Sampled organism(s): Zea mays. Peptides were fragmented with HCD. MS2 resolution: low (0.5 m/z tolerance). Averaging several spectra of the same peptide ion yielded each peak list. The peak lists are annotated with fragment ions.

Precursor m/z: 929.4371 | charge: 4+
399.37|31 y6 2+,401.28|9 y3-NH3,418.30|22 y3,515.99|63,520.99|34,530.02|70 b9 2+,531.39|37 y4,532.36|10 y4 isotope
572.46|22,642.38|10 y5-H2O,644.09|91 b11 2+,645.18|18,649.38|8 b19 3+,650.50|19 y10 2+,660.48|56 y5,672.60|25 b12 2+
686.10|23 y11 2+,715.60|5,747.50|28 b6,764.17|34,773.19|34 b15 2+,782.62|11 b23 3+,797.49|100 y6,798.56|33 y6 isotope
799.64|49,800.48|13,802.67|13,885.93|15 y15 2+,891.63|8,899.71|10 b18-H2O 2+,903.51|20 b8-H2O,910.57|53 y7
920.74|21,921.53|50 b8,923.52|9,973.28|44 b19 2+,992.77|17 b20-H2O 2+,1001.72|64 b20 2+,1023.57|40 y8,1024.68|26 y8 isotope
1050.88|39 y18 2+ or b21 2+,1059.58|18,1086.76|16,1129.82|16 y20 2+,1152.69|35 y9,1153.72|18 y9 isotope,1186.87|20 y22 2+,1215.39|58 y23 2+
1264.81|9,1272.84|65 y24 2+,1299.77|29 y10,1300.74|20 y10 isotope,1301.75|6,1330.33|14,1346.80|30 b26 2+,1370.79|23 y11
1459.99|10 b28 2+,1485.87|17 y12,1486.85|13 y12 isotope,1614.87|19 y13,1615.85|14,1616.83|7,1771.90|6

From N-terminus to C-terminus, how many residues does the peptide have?
It has 34 residues.

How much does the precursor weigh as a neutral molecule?
Evaluating 4 × (m/z − 1.00728) gives 3713.719 Da.

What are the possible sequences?
1. YNRDVVSSHLDGGGSAAEEGVEDAFELLHEINER: 0.99

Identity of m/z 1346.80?
Ion b26 2+ is the peak at m/z 1346.80: the first 26 residues (YNRDVVSSHLDGGGSAAEEGVEDAFE), charge 2+.